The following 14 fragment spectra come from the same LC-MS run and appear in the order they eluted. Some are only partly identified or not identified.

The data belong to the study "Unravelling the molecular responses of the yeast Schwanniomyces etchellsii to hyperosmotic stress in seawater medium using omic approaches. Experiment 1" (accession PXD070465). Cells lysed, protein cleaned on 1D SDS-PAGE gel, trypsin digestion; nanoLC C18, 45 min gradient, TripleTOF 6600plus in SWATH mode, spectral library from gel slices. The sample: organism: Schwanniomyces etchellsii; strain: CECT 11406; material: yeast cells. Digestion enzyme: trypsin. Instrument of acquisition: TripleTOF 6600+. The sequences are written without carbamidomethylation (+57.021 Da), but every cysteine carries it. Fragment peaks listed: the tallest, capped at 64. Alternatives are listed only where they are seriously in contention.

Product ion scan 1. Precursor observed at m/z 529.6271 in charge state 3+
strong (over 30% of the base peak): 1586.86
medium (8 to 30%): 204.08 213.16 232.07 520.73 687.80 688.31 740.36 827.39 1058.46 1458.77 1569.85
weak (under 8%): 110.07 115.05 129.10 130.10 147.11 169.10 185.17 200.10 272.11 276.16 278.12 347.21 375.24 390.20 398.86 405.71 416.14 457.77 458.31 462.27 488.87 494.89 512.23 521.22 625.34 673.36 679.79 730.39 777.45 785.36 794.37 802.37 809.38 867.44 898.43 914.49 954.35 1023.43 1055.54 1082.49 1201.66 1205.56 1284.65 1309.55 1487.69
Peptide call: KGSISAEHGLGFQKK (confidence 90%)
Modified residues: none
Error: +1.2 ppm
Intensity explained: 10%
Backbone bonds with an ion: 6 of 14
Peak assignments:
ion	m/z
imm(H)	110.07
y(1)	147.11
b(2)-NH3	169.10
b(8)++	405.71
y(8)++	457.77
b(7)	673.36
y(7)	777.45
b(9)	867.44
y(11)	1201.66
y(14)	1458.77

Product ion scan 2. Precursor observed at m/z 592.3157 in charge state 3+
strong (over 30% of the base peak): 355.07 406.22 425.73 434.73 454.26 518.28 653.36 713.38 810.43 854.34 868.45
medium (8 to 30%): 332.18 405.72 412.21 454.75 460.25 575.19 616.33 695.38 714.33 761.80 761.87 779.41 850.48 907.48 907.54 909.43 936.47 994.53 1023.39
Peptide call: APTAAQLQSPPPPPSSTK (confidence 85%)
Modified residues: none
Error: -0.5 ppm
Intensity explained: 47%
Backbone bonds with an ion: 7 of 17
Peak assignments:
ion	m/z
y(8)++	405.72
b(5)	412.21
y(9)++	454.26
y(6)	616.33
b(7)	653.36
y(7)-H2O	695.38
y(7)	713.38
y(8)	810.43
b(9)	868.45
y(9)	907.48
y(10)	994.53

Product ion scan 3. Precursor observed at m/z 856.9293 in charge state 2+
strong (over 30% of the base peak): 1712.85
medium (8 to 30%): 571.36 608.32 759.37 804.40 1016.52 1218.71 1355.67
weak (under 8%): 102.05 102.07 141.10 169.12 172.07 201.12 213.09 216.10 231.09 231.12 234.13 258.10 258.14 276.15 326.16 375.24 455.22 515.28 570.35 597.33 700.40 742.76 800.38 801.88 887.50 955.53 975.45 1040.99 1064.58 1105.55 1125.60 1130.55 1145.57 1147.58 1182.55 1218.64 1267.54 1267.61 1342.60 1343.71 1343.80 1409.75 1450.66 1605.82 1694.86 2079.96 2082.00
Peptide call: NGVSHLTASDDLAGVEK (confidence 90%)
Modified residues: none
Error: +3.7 ppm
Intensity explained: 11%
Backbone bonds with an ion: 5 of 16
Peak assignments:
ion	m/z
imm(E)	102.05
b(2)	172.07
y(2)-H2O	258.14
y(2)	276.15
b(6)	608.32
y(11)	1105.55
y(12)	1218.64
y(13)	1355.67

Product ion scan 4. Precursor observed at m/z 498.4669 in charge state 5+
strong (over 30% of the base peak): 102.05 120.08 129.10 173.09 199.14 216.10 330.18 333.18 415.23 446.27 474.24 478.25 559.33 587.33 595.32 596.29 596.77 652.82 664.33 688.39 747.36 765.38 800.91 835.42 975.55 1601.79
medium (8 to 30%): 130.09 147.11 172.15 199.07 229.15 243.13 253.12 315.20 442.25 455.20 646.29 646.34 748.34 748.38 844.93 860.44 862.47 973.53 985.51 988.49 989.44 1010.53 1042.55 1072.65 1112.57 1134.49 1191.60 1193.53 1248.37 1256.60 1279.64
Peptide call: KFGASDKLSHVSTGGGASLELLEGK (confidence 60%)
Peak assignments:
ion	m/z
imm(E)	102.05
imm(F)	120.08
y(1)-NH3	130.09
int. GAS	216.10
y(3)	333.18
b(8)-H2O++	415.23
y(4)	446.27
b(5)-NH3	474.24
y(6)	688.39
b(16)++	765.38
b(17)++	800.91
b(18)-H2O++	835.42

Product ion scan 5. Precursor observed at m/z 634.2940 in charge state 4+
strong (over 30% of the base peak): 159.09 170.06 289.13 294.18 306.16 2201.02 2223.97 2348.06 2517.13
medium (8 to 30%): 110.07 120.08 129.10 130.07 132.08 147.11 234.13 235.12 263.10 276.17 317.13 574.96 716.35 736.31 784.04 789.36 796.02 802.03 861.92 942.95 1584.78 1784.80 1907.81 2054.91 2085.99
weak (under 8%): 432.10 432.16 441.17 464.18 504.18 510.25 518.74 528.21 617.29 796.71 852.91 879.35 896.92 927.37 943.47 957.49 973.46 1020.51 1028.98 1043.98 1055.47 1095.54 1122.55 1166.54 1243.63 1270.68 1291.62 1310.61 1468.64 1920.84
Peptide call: WFDSNYHYVRPTFSHSTDFK (confidence 90%)
Modified residues: none
Error: +0.7 ppm
Intensity explained: 51%
Backbone bonds with an ion: 9 of 19
Peak assignments:
ion	m/z
imm(H)	110.07
imm(F)	120.08
y(1)-H2O	129.10
y(1)	147.11
imm(W)	159.09
int. FD	263.10
y(2)-H2O	276.17
y(2)	294.18
a(2)	306.16
int. HSTD	441.17
int. FDSN	464.18
y(4)	510.25
y(14)-NH3++	852.91
y(15)++	942.95
y(10)	1166.54
y(13)	1584.78
b(15)-NH3	1920.84
y(17)	2085.99
y(18)	2201.02
b(18)-NH3	2223.97
y(19)	2348.06

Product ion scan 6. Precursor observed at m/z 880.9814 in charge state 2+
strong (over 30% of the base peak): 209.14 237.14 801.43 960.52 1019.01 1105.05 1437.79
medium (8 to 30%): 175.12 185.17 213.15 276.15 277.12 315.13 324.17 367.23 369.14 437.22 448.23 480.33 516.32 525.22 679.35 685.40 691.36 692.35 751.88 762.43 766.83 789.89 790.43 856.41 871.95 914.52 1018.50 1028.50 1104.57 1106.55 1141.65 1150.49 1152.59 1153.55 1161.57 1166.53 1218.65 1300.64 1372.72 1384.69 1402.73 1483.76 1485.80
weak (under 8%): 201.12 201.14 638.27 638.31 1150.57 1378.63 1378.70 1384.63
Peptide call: HVSPAGAAVGIPLSDIEK (confidence 75%); HVSPAGAAVGLPLSDLEK (confidence 20%)
Peak assignments for the leading candidate:
ion	m/z
a(2)	209.14
b(2)	237.14
b(3)	324.17
int. VGIP	367.23
b(8)	691.36
a(9)	762.43
b(9)	790.43
y(7)	801.43
y(8)	914.52
b(11)	960.52
y(11)	1141.65
b(15)	1372.72
y(15)	1437.79
b(16)	1485.80

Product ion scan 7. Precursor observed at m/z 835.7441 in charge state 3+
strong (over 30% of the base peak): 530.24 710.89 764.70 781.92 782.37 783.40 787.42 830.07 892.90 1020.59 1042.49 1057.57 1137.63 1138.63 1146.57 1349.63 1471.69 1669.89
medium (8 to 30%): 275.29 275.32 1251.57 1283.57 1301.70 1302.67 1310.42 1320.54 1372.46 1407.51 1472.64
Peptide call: NVCHGSDSVESANKEIGLWFKK (confidence 60%)
Peak assignments:
ion	m/z
y(12)++	710.89
precursor-NH3+++	830.07
b(17)++	892.90
y(8)	1020.59
b(19)++	1042.49
y(20)++	1146.57

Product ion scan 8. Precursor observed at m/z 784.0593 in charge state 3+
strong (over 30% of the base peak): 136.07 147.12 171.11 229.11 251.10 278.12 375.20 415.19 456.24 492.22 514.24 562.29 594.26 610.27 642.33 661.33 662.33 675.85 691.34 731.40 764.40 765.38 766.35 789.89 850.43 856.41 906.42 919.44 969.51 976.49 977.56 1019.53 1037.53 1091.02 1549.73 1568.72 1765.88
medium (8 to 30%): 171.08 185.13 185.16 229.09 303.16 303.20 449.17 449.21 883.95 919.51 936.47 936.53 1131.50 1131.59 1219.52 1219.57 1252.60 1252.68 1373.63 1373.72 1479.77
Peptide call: AVEDVASTGKTCILDIDMQGVK (confidence 90%)
Modified residues: only the fixed ones
Error: +0.2 ppm
Intensity explained: 13%
Backbone bonds with an ion: 6 of 21
Peak assignments:
ion	m/z
b(2)	171.11
y(3)	303.20
b(4)	415.19
y(5)	562.29
y(10)	1131.59
b(12)	1219.57
y(16)	1765.88

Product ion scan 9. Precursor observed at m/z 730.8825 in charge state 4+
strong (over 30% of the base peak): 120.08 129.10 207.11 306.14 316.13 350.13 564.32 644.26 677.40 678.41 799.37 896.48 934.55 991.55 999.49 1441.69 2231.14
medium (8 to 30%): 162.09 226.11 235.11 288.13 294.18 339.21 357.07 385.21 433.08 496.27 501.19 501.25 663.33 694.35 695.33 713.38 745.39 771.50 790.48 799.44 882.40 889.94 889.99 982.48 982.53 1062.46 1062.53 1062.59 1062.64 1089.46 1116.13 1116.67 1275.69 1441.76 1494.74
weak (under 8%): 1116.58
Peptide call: SFDVNKPGSEIDDLKGGVAGGSILNGVFK (confidence 90%)
Modified residues: none
Error: +1.1 ppm
Intensity explained: 38%
Backbone bonds with an ion: 10 of 28
Peak assignments:
ion	m/z
imm(F)	120.08
y(1)-H2O	129.10
a(2)	207.11
b(2)	235.11
y(2)	294.18
y(6)++	339.21
b(3)	350.13
y(10)++	496.27
y(5)	564.32
y(6)	677.40
y(7)	790.48
y(9)	934.55
y(10)	991.55
y(11)	1062.59
y(14)	1275.69

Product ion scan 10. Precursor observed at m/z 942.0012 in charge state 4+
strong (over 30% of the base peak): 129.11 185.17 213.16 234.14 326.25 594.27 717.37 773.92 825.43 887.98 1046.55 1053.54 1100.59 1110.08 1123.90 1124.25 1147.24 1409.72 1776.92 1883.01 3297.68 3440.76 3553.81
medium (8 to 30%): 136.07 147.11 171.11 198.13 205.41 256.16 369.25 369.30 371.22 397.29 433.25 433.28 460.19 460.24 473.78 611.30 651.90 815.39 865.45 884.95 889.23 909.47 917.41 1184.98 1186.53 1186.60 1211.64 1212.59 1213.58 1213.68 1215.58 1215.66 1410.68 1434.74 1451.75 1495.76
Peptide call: LVLAACTWQRPHLIVLDEPTNYLDRDSLGALSK (confidence 90%)
Modified residues: only the fixed ones
Error: +1.0 ppm
Intensity explained: 41%
Backbone bonds with an ion: 12 of 32
Peak assignments:
ion	m/z
imm(Y)	136.07
y(1)	147.11
a(2)	185.17
b(2)	213.16
y(2)	234.14
int. LAA	256.16
b(3)	326.25
y(9)++	473.78
b(12)++	717.37
b(13)++	773.92
y(15)++	825.43
y(27)+++	1046.55
y(19)++	1053.54
y(20)++	1110.08
y(30)+++	1147.24
y(13)-NH3	1434.74
y(13)	1451.75
y(31)++	1776.92
y(28)	3297.68

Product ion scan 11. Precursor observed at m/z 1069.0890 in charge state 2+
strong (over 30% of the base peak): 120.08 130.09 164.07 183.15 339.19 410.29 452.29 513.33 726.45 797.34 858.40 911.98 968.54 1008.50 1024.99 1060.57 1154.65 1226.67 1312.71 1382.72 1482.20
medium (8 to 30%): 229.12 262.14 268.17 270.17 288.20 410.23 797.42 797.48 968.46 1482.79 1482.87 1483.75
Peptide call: IGASVIGGGLSAWNQPIEVIR (confidence 90%)
Modified residues: none
Error: -2.7 ppm
Intensity explained: 30%
Backbone bonds with an ion: 6 of 20
Peak assignments:
ion	m/z
y(2)	288.20
y(6)	726.45
y(8)	968.54
precursor-NH3++	1060.57
y(9)	1154.65
y(11)	1312.71
y(13)	1482.79

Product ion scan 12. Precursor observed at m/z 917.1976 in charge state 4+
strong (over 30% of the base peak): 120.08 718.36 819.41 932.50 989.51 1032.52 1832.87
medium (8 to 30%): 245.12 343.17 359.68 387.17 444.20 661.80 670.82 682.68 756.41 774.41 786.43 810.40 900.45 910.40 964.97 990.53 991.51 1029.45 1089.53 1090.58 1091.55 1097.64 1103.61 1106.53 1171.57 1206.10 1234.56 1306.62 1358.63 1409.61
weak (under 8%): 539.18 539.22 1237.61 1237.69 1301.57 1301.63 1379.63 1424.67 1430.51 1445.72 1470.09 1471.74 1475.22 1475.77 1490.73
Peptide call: LTNDLKTPGNWDHIVSQSGMFSFTGLTPEMVSR (confidence 90%)
Modified residues: none
Error: -1.1 ppm
Intensity explained: 51%
Backbone bonds with an ion: 12 of 32
Peak assignments:
ion	m/z
imm(F)	120.08
y(2)-NH3	245.12
int. NDL	343.17
y(6)++	359.68
b(4)	444.20
y(6)	718.36
b(7)	786.43
b(22)+++	810.40
y(7)	819.41
y(8)	932.50
y(9)	989.51
b(19)++	1032.52
b(20)-NH3++	1089.53
y(10)	1090.58
b(21)++	1171.57
b(22)-H2O++	1206.10
y(11)	1237.61
y(23)++	1306.62
b(25)-H2O++	1358.63
y(13)	1471.74

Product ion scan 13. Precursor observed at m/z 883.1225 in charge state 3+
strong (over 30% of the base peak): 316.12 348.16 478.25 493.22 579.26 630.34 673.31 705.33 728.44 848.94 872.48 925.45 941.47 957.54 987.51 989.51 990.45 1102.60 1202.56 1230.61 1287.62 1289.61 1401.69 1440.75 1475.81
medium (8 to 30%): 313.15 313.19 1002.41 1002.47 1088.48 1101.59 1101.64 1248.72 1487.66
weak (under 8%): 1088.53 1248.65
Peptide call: AFEEAEKNAPSIIFIDEIDSIAPK (confidence 90%)
Modified residues: none
Error: +1.1 ppm
Intensity explained: 32%
Backbone bonds with an ion: 6 of 23
Peak assignments:
ion	m/z
b(3)	348.16
b(11)-NH3++	579.26
y(6)	630.34
y(8)	872.48
y(9)	987.51
b(9)	990.45
y(11)-NH3	1230.61
b(12)	1287.62

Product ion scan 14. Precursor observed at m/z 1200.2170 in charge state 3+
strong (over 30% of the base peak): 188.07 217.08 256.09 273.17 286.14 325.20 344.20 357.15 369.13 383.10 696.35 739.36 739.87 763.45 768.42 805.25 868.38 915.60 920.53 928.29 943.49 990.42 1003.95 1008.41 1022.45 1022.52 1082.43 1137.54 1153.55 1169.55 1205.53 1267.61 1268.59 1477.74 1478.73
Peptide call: DTLNSYPGLEDIAWCQEEPLNMGSWSYVAPR (confidence 60%)
Peak assignments:
ion	m/z
b(2)	217.08
y(3)-H2O	325.20
y(13)++	739.36
y(17)-NH3++	1003.95
y(9)	1022.52
y(10)	1153.55
b(11)	1205.53
y(11)	1267.61
y(13)	1477.74